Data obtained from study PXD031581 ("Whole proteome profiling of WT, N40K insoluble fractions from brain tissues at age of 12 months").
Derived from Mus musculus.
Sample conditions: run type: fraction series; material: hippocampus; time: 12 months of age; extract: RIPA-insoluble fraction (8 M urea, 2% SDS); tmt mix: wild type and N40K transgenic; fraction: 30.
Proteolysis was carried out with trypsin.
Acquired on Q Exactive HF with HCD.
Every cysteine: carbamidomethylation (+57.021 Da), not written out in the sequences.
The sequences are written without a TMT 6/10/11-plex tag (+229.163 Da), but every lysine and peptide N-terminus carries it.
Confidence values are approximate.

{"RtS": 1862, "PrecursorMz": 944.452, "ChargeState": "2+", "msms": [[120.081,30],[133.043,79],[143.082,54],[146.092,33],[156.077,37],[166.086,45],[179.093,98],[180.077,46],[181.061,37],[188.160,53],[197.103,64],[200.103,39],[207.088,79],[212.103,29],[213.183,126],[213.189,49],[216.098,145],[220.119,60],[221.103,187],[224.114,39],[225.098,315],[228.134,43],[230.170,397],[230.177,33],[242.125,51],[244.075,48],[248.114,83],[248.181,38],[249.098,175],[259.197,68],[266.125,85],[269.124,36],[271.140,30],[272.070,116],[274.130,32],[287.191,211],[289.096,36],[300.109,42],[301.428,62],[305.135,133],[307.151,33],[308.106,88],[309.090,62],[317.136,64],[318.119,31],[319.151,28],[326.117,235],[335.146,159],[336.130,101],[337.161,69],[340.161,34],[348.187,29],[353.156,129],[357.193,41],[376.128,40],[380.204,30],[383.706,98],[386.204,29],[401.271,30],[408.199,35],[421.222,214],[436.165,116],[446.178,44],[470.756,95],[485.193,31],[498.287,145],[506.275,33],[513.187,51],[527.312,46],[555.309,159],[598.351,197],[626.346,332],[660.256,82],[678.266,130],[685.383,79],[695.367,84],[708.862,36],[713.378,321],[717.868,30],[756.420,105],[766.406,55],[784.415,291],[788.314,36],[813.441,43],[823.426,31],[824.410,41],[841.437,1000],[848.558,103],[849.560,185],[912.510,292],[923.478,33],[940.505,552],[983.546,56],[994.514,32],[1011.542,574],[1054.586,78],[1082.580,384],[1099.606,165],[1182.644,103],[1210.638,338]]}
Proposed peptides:
* GPNGASAGVAAQHSQCF (99%)
Modified residues: only the fixed ones | Theoretical neutral mass: 1886.8896 Da | Share of listed intensity explained: 74% | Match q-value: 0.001 | Peptide ends: one end was not made by the enzyme
Annotation: 841.437 -> b8, 1011.542 -> b10, 940.505 -> b9, 230.170 -> intact tag, 1082.580 -> b11, 1210.638 -> b12, 626.346 -> b5, 713.378 -> b6, 225.098 -> internal HS, 912.510 -> a9, 784.415 -> b7, 326.117 -> y2, 287.191 -> b1, 598.351 -> a5, 555.309 -> b4, 335.146 -> internal QHS-H2O, 216.098 -> internal SQ, 498.287 -> b3, 678.266 -> y5, 353.156 -> internal QHS, 436.165 -> y3-H2O, 756.420 -> a7, 1182.644 -> a12, 308.106 -> y2-H2O, 266.125 -> internal QH, 695.367 -> b6-H2O, 660.256 -> y5-H2O, 685.383 -> a6, 133.043 -> C(cam) immonium, 207.088 -> internal HS-H2O, 1054.586 -> a11, 337.161 -> internal AQH, 259.197 -> a1, 197.103 -> internal HS-CO, 983.546 -> a10, 766.406 -> b7-H2O, 143.082 -> internal AA, 513.187 -> internal HSQC, 527.312 -> a4, 166.086 -> y1, 228.134 -> internal AGV, 813.441 -> a8, 824.410 -> b8-NH3, 376.128 -> internal SQC, 200.103 -> internal AQ, 269.124 -> internal PNG, 788.314 -> y6-H2O, 708.862 -> b14-H2O^2, 289.096 -> internal QC, 408.199 -> internal AAQH, 340.161 -> internal PNGA, 923.478 -> b9-NH3, 994.514 -> b10-NH3, 823.426 -> b8-H2O, 717.868 -> b14^2, 120.081 -> F immonium, 271.140 -> internal AAQ, 212.103 -> internal PN